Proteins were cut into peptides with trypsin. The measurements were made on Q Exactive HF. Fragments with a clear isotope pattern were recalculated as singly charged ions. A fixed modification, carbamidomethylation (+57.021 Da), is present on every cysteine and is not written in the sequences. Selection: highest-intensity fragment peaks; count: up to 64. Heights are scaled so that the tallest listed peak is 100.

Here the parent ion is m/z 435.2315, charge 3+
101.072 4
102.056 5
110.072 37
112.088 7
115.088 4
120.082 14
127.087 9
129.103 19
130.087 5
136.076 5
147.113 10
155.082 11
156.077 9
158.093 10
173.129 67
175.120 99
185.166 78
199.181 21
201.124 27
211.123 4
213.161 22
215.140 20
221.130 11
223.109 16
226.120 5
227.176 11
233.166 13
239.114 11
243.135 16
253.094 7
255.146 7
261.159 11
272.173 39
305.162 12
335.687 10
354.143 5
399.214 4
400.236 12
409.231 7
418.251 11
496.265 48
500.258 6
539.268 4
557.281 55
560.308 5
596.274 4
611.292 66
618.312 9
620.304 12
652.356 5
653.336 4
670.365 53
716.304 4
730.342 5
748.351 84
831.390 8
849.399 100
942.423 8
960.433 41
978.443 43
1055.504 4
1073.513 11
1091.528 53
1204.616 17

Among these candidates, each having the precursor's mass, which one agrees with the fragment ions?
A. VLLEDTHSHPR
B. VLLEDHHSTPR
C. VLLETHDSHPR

C - VLLETHDSHPR.

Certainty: high
Identified fragments: 175.120 (y1) | 272.173 (y2) | 409.231 (y3) | 496.265 (y4) | 611.292 (y5) | 748.351 (y6) | 849.399 (y7) | 978.443 (y8) | 1091.528 (y9) | 1204.616 (y10) | 213.161 (b2) | 158.093 (y1-NH3) | 255.146 (y2-NH3) | 730.342 (y6-H2O) | 831.390 (y7-H2O) | 960.433 (y8-H2O) | 1073.513 (y9-H2O) | 185.166 (a2) | 199.181 (internal LL-CO) | 215.140 (internal LE-CO) | 227.176 (internal LL) | 239.114 (internal TH) | 243.135 (internal LE) | 253.094 (internal HD) | 354.143 (internal THD) | 102.056 (Imm-E) | 110.072 (Imm-H) | 112.088 (Imm-R-NH3)